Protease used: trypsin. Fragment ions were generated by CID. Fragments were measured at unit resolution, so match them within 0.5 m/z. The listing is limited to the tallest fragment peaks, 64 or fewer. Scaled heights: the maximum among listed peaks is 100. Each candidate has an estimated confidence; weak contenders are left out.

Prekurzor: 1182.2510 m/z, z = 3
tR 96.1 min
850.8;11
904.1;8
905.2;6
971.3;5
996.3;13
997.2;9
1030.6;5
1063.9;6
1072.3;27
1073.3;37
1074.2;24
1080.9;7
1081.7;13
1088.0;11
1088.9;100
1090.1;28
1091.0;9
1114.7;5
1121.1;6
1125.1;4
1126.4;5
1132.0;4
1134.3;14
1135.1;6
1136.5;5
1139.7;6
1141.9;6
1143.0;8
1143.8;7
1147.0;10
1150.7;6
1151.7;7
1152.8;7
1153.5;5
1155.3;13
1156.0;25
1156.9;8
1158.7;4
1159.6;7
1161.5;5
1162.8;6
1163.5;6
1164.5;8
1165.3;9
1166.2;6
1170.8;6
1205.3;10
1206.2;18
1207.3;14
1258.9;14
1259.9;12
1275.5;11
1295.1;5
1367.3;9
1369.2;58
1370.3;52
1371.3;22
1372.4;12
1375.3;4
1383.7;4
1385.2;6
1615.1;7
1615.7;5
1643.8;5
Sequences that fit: {"VAGGPLGEVTDPLYPGSSFDPLGLADDPEAFAELK": "60%"}
Measured neutral mass: 3543.731 Da
Matched peaks: y16++ = 850.8 | y8 = 904.1 | y8 M+1 = 905.2 | b11 = 996.3 | b11 M+1 = 997.2 | y21++ = 1088.9 | y10 = 1134.3 | y10 M+1 = 1135.1 | y11 = 1205.3 | b25++ or b13 = 1206.2 | y24++ = 1275.5 | b28++ = 1369.2